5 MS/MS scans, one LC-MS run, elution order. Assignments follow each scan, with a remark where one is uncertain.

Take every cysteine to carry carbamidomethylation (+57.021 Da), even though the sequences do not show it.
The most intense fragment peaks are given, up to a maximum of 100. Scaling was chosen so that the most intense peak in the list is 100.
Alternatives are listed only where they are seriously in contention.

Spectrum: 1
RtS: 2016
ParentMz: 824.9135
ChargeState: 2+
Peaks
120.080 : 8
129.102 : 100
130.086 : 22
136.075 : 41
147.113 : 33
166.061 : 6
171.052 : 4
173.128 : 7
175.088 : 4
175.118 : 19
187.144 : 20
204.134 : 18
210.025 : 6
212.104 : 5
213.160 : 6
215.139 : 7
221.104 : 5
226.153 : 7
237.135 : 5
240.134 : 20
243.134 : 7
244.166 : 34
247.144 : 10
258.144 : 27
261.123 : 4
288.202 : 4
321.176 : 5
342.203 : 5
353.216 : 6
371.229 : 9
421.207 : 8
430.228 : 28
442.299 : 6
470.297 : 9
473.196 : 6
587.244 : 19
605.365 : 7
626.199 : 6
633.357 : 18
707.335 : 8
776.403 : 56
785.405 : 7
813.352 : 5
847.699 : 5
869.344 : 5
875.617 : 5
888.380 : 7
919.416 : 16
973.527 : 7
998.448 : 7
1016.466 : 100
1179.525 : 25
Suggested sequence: KELVYPPDYNPEGK
Chance of being right: 0.99
Alternative assignments: -
Modifications: none
Formula: C76H113N17O24
Calculated monoisotopic mass: 1647.8144 Da
Intensity explained: 68%
Neutral mass: 1647.812 Da
Stretches of unproven order: K1-E2, P7-D8, Y9-N10, P11-E12
Assignments:
- 129.102: y1-H2O
- 130.086: y1-NH3
- 136.075: immonium Y
- 147.113: y1
- 204.134: y2
- 212.104: int NP
- 213.160: int LV
- 215.139: int EL-CO
- 240.134: b2-H2O
- 243.134: int EL
- 258.144: b2
- 261.123: int YP
- 342.203: int ELV
- 353.216: b3-H2O
- 371.229: b3
- 430.228: y4
- 442.299: a4
- 470.297: b4
- 587.244: int PPDYN
- 605.365: a5
- 633.357: b5
- 707.335: y6
- 919.416: y8
- 998.448: y9-H2O
- 1016.466: y9
- 1179.525: y10

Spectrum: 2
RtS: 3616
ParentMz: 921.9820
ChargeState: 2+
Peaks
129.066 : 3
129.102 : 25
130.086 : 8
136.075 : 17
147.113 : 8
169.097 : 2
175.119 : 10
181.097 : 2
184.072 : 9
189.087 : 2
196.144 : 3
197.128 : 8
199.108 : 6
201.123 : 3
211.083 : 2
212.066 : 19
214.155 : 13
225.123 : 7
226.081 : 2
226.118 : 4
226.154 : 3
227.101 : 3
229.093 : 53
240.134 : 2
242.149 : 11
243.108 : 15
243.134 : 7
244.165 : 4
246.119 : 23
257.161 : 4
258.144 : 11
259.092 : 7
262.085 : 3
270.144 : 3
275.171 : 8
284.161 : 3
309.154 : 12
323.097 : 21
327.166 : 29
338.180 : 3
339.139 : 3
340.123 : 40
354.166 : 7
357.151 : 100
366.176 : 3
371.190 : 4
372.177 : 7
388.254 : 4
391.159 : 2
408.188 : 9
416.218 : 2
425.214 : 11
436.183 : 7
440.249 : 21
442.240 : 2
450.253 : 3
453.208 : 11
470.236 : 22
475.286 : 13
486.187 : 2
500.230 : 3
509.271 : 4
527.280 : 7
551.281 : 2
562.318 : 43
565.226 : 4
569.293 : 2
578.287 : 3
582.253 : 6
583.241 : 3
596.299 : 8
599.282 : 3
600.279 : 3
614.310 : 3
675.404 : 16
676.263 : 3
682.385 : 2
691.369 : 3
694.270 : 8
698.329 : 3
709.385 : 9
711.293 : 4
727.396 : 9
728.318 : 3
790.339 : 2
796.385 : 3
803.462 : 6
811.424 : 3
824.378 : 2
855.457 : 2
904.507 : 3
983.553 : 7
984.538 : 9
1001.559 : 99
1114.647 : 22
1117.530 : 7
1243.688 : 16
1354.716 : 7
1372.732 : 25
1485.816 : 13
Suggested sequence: NNQIEELPTQISSLQK isolated at M+1
Chance of being right: 0.90
Alternative assignments: -
Modifications: none
Formula: C78H132N22O29
Calculated monoisotopic mass: 1840.9531 Da
Intensity explained: 76%
Neutral mass: 1841.949 Da (M+1 peak)
Stretches of unproven order: none
Assignments:
- 129.102: y1-H2O
- 130.086: y1-NH3
- 147.113: y1
- 181.097: int PT-H2O
- 199.108: int PT
- 201.123: int IS
- 211.083: b2-H2O
- 212.066: b2-NH3
- 214.155: int QI-CO
- 225.123: int IE-H2O
- 229.093: b2
- 242.149: int QI
- 243.108: int NQ
- 243.134: int IE
- 257.161: y2-H2O
- 258.144: y2-NH3
- 259.092: int EE
- 275.171: y2
- 309.154: int PTQ-H2O
- 327.166: int PTQ
- 339.139: b3-H2O
- 340.123: b3-NH3
- 354.166: int IEE-H2O
- 357.151: b3
- 371.190: int QIE
- 372.177: int IEE
- 388.254: y3
- 440.249: int LPTQ
- 442.240: a4
- 453.208: b4-NH3
- 470.236: b4
- 475.286: y4
- 500.230: int QIEE
- 527.280: int PTQIS
- 562.318: y5
- 582.253: b5-NH3
- 599.282: b5
- 614.310: int PTQISS
- 675.404: y6
- 711.293: b6-NH3
- 728.318: b6
- 803.462: y7
- 824.378: b7-NH3
- 855.457: y15-H2O^2+
- 904.507: y8
- 983.553: y9-H2O
- 984.538: y9-NH3
- 1001.559: y9
- 1114.647: y10
- 1243.688: y11
- 1354.716: y12-H2O
- 1372.732: y12
- 1485.816: y13

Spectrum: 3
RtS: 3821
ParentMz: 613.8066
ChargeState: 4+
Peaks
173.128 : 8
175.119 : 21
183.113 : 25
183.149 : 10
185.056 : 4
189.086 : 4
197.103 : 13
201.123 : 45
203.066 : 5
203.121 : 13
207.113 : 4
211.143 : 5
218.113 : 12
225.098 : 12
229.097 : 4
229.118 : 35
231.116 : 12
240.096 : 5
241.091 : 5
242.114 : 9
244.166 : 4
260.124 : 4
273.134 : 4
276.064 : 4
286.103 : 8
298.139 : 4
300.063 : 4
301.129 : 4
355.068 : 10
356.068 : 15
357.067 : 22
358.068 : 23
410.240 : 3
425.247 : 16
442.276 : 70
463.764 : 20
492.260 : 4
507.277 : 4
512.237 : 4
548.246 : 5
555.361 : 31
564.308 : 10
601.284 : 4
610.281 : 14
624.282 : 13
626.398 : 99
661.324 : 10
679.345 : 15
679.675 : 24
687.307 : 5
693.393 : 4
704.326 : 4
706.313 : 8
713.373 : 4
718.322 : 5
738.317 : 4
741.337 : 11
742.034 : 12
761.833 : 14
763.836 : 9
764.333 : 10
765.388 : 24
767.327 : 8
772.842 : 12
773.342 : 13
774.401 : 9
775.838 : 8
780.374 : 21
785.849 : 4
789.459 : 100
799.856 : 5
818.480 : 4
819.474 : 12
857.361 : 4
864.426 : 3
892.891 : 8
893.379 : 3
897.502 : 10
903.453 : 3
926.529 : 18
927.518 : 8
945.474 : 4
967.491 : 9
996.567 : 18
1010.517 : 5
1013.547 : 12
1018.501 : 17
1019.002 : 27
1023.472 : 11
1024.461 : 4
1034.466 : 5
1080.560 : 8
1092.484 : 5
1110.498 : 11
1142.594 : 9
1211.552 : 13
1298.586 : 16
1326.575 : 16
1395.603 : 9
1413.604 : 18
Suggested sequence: IDSTPYRQWYESHYALPLGR
Chance of being right: 0.99
Alternative assignments: -
Modifications: none
Formula: C113H162N30O32
Calculated monoisotopic mass: 2451.1971 Da
Intensity explained: 53%
Neutral mass: 2451.197 Da
Stretches of unproven order: S3-T4, P5-Y10, P17-G19
Assignments:
- 175.119: y1
- 183.149: int LP-CO
- 185.056: int DS-H2O
- 189.086: int ST
- 197.103: int SH-CO
- 201.123: a2
- 203.066: int DS
- 211.143: int LP
- 225.098: int SH
- 229.118: b2
- 273.134: int HY-CO
- 298.139: b3-H2O
- 301.129: int HY
- 425.247: y4-NH3
- 442.276: y4
- 463.764: y8^2+
- 507.277: y9^2+
- 555.361: y5
- 626.398: y6
- 679.345: y16^3+
- 679.675: y16^3+ isotope
- 742.034: y18^3+
- 763.836: b12^2+
- 764.333: b12^2+ isotope
- 780.374: y19^3+
- 789.459: y7
- 926.529: y8
- 1013.547: y9
- 1018.501: y16^2+
- 1019.002: y16^2+ isotope
- 1142.594: y10

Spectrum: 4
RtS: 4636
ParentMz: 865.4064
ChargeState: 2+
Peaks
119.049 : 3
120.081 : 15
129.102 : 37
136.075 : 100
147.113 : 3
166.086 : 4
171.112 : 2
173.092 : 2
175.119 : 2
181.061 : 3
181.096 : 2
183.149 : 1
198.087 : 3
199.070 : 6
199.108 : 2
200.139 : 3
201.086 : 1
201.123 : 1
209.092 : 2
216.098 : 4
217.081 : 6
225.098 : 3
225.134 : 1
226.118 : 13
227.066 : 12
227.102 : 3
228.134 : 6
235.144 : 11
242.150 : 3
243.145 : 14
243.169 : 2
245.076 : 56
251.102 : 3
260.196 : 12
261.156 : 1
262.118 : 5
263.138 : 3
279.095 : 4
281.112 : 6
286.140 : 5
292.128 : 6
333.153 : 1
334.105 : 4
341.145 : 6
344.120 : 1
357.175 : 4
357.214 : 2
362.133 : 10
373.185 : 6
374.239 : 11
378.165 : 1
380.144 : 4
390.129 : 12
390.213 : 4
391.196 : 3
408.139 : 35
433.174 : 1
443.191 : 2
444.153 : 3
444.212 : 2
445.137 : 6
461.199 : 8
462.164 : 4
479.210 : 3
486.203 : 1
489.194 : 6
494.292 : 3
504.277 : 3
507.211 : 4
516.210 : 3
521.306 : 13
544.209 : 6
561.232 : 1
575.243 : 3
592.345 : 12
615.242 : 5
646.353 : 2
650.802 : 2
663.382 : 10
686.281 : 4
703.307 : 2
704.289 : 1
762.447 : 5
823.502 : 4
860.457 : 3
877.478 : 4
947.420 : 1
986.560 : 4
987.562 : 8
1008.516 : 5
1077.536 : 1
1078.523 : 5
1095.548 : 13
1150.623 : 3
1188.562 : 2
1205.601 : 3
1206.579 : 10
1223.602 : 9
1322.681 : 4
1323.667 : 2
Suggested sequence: EDYVQSMDVAAFNKI
Chance of being right: 0.99
Alternative assignments: -
Modifications: none
Formula: C76H116N18O26S
Calculated monoisotopic mass: 1728.8029 Da
Intensity explained: 70%
Neutral mass: 1728.798 Da
Stretches of unproven order: E1-D2, K14-I15
Assignments:
- 120.081: immonium F
- 136.075: immonium Y
- 171.112: int VA
- 198.087: int QS-H2O
- 200.139: int VQ-CO
- 216.098: int QS
- 217.081: a2
- 227.066: b2-H2O
- 228.134: int VQ
- 235.144: int YV-CO
- 242.150: int VAA
- 243.145: int NK
- 243.169: y2-NH3
- 245.076: b2
- 251.102: int DY-CO
- 260.196: y2
- 262.118: int FN
- 263.138: int YV
- 279.095: int DY
- 286.140: int DVA
- 333.153: int AFN
- 334.105: int SMD
- 357.175: int DVAA
- 357.214: y3-NH3
- 374.239: y3
- 378.165: int DYV
- 380.144: a3
- 390.129: b3-H2O
- 390.213: int FNK
- 391.196: int YVQ
- 408.139: b3
- 433.174: int SMDV
- 462.164: int QSMD
- 479.210: a4
- 489.194: b4-H2O
- 504.277: y4-NH3
- 507.211: b4
- 521.306: y4
- 592.345: y5
- 646.353: y6-NH3
- 663.382: y6
- 704.289: b6-H2O
- 762.447: y7
- 860.457: y8-NH3
- 877.478: y8
- 1008.516: y9
- 1077.536: y10-H2O
- 1078.523: y10-NH3
- 1095.548: y10
- 1205.601: y11-H2O
- 1206.579: y11-NH3
- 1223.602: y11
- 1322.681: y12

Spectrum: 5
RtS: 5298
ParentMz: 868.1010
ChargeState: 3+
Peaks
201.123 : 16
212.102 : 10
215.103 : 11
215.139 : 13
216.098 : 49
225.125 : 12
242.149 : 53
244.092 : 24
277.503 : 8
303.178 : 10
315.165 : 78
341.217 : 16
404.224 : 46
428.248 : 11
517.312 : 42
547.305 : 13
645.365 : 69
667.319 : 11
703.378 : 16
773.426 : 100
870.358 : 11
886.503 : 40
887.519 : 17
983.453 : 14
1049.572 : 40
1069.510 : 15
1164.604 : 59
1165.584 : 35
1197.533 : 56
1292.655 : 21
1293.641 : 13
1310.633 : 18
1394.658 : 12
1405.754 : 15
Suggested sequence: VDITATN(+0.98)HTNEIQDYLQQLTGAR
Chance of being right: 0.35
Alternative assignments: VDITATNHTN(+0.98)EIQDYLQQLTGAR - 0.30; VDITATNHTNEIQDYLQQLTGAR isolated at M+1 - 0.25
Neutral mass: 2601.281 Da
Assignments (first sequence):
- 215.103: b2
- 215.139: int IT
- 216.098: int TN
- 242.149: int IQ
- 244.092: int NE
- 303.178: y3
- 404.224: y4
- 517.312: y5
- 645.365: y6
- 703.378: y12^2+
- 773.426: y7
- 886.503: y8
- 1049.572: y9
- 1164.604: y10
- 1197.533: b11
- 1292.655: y11
- 1310.633: b12
- 1405.754: y12

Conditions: Derived from Homo sapiens. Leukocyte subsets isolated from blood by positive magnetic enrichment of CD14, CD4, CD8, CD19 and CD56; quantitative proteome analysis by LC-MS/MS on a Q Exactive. Ions fragmented via HCD.